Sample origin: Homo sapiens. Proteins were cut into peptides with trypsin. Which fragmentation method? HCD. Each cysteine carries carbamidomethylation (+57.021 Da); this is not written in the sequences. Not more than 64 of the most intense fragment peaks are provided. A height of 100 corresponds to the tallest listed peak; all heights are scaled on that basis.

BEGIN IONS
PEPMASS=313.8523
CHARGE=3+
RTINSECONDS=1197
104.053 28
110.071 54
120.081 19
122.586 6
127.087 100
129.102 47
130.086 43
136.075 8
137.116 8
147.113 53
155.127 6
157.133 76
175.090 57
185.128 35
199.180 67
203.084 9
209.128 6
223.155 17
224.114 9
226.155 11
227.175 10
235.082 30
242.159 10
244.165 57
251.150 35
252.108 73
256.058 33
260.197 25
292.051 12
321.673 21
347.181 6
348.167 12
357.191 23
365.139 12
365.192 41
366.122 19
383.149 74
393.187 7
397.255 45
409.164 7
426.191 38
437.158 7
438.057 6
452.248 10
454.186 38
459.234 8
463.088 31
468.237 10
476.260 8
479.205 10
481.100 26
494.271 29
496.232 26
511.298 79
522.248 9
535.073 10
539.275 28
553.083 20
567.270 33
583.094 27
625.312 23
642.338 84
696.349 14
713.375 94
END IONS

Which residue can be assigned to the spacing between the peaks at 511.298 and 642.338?
Taking the difference yields 131.040, in agreement with methionine (M), residue mass 131.040.

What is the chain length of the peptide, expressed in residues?
Peptide length = 8 residues.

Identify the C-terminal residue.
Lysine, K.

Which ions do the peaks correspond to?
147.113,y1 +K
260.197,y2 +L
397.255,y3 +H
511.298,y4 +N
642.338,y5 +M
321.673,y5++
713.375,y6 +A
357.191,y6++
227.175,b2 +IL
129.102,y1-H2O
130.086,y1-NH3
494.271,y4-NH3
625.312,y5-NH3
696.349,y6-NH3
199.180,a2
365.192,internal-NHL
383.149,internal-MNH
454.186,internal-AMNH
496.232,internal-MNHL
104.053,immonium M
110.071,immonium H

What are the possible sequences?
ILAMNHLK
Match probability: 99%

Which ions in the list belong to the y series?
y1, y2, y3, y4, y5 and y6.

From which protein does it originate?
HEAT repeat-containing protein 1 (HEATR1, Q9H583), residues 496 to 503.

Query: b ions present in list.
b2.

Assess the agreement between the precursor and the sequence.
The expected m/z is 313.8530, making the error -2.2 ppm.